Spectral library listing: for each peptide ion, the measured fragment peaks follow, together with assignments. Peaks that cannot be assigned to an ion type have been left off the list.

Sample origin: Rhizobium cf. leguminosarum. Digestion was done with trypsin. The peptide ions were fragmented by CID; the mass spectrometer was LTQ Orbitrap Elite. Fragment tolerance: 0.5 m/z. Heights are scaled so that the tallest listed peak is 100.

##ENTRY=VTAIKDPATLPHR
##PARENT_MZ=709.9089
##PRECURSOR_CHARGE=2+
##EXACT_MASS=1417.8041
m/z  相対強度  帰属
253.92  12  b3-H2O
272.00  2  b3
357.09  11  a4
385.08  8  b4
386.11  1  b4 iso1
409.09  17  y3
410.04  2  y3 iso1
513.18  3  b5
517.69  11  y9++
522.25  6  y4
574.24  5  y10++
609.83  13  y11++
623.34  3  y5
628.28  39  b6
629.21  9  b6 iso1
651.28  3  y12-H2O++
660.25  6  y12++
700.82  16  precursor-H2O++
791.37  100  y7
792.34  38  y7 iso1
796.34  1  b8
897.45  3  b9
906.38  52  y8
907.38  19  y8 iso1
992.41  2  b10-H2O
1010.53  12  b10
1011.51  5  b10 iso1
1034.46  25  y9
1035.51  10  y9 iso1
1147.62  3  y10
1148.56  2  y10 iso1
1218.61  3  y11
1244.56  7  b12
1245.64  2  b12 iso1
$$$$
Estimated probability: 99%

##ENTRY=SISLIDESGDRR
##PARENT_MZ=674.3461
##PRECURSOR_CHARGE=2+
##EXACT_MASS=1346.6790
m/z  相対強度  帰属
270.00  26  b3-H2O
288.07  8  b3
313.03  34  y2-H2O
331.03  100  y2
360.02  52  y6++
383.10  37  b4-H2O
384.10  11  b4-H2O iso1
401.03  13  b4
429.08  19  y3-NH3
474.09  8  y8++
486.19  15  a5 or y4-NH3
496.18  19  b5-H2O
514.13  13  b5
530.68  12  y9++
574.16  29  y10++
590.18  19  y5
611.25  9  b6-H2O
629.20  25  b6
665.33  71  precursor-H2O++
719.27  57  y6
720.29  16  y6 iso1
740.27  8  b7-H2O
827.28  9  b8-H2O
834.40  9  y7
930.35  28  y8-NH3
1017.39  40  b10
1018.30  16  b10 iso1
1173.55  17  b11
1174.43  12  b11 iso1
$$$$
Estimated probability: 99%

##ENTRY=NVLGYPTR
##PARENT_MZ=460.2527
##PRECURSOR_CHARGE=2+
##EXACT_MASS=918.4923
m/z  相対強度  帰属
185.92  27  a2
213.92  27  b2
299.09  3  a3
327.04  25  b3
373.15  13  y3
374.15  2  y3 iso1
384.17  7  b4
451.17  14  precursor-H2O++
536.22  13  y4
537.10  2  y4 iso1
547.20  6  b5
548.19  2  b5 iso1
593.21  48  y5
594.21  12  y5 iso1
706.36  100  y6
707.30  22  y6 iso1
787.41  8  y7-H2O
$$$$
Estimated probability: 98%

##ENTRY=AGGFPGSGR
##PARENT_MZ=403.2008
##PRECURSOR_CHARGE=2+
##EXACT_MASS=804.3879
m/z  相対強度  帰属
174.91  2  y1
185.90  3  b3
236.91  5  y5++
304.98  34  a4
332.98  45  b4
338.96  3  y7++
367.46  4  y8++
376.00  4  y4
394.02  7  precursor-H2O++
430.09  3  b5
473.09  100  y5
474.05  13  y5 iso1
659.20  5  y7-H2O
660.28  2  y7-H2O iso1
677.22  4  y7
$$$$
Estimated probability: 99%

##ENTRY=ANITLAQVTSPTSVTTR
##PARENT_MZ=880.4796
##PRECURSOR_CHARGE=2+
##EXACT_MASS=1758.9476
m/z  相対強度  帰属
377.04  9  y3
495.17  10  b5-H2O
563.26  4  y5
566.24  4  b6-H2O
567.17  7  b6-NH3
584.11  4  b6
695.26  6  b7-NH3
712.35  11  b7
761.29  54  y7
762.28  9  y7 iso1
793.28  7  b8-H2O
794.33  20  b8-NH3
795.14  4  b8-NH3 iso1
811.36  37  b8
812.35  12  b8 iso1
830.34  6  y8-H2O
848.35  64  y8
849.35  21  y8 iso1
871.36  10  precursor-H2O++
894.38  8  b9-H2O
895.36  14  b9-NH3
912.38  21  b9
913.44  9  b9 iso1
949.37  100  y9
950.38  24  y9 iso1
981.45  13  b10-H2O
999.45  13  b10
1000.37  6  b10 iso1
1048.51  40  y10
1049.53  11  y10 iso1
1176.54  28  y11
1177.56  8  y11 iso1
1247.56  19  y12
1248.57  13  y12 iso1
1360.66  4  y13
1365.62  8  b14-H2O
1383.73  13  b14
1384.71  7  b14 iso1
$$$$
Estimated probability: 99%

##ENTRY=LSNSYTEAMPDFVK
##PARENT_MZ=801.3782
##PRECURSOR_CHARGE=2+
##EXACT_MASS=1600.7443
m/z  相対強度  帰属
547.15  15  b5-H2O
565.16  10  b5
605.18  100  y5
606.18  38  y5 iso1
701.18  8  y12++
736.27  33  y6
737.27  15  y6 iso1
778.23  10  b7-NH3
792.34  30  precursor-H2O++
807.29  14  y7
808.32  9  y7 iso1
848.28  8  b8-H2O
849.19  12  b8-NH3
866.20  12  b8
936.38  22  y8
937.30  8  y8 iso1
979.36  14  b9-H2O
980.30  24  b9-NH3
997.33  19  b9
1037.39  57  y9
1038.45  31  y9 iso1
1200.45  11  y10
1201.46  10  y10 iso1
$$$$
Estimated probability: 99%